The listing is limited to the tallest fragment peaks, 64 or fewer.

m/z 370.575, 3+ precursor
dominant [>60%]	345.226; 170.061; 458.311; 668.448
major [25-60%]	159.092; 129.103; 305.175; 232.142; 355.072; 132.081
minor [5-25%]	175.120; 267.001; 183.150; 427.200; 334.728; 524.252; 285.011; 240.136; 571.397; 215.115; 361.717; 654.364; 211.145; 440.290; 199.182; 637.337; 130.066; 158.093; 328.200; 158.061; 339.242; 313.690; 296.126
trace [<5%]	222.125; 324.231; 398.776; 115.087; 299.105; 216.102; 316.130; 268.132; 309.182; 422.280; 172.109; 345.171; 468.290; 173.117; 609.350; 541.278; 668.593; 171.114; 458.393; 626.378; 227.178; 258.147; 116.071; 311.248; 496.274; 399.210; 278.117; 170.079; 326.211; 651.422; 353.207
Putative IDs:
1) PVSIAAIILGR (confidence 0.99)
Formula: C51H92N14O13 | Calculated mass: 1108.6968 Da | Matched intensity: 30% | Bonds covered: 5 of 10 | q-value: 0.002 | Protein's organism: Saccharomyces cerevisiae | Specificity: one end was not made by the enzyme | Residues the ladder does not order: P1-A6
Ions assigned:
| m/z | ion |
|---|---|
| 158.09 | y_1-NH3 |
| 173.12 | y_3++ |
| 175.12 | y_1 |
| 215.12 | y_2-NH3 |
| 232.14 | y_2 |
| 328.20 | y_3-NH3 |
| 345.23 | y_3 |
| 458.31 | y_4 |
| 571.40 | y_5 |

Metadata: The sample was taken from Saccharomyces cerevisiae. Conditions of this sample: material: mitochondria; genotype: fmp40 deletion; method: Orbitrap Exploris 480, DDA positive mode. Cleavage enzyme: trypsin. Precursors were fragmented using HCD.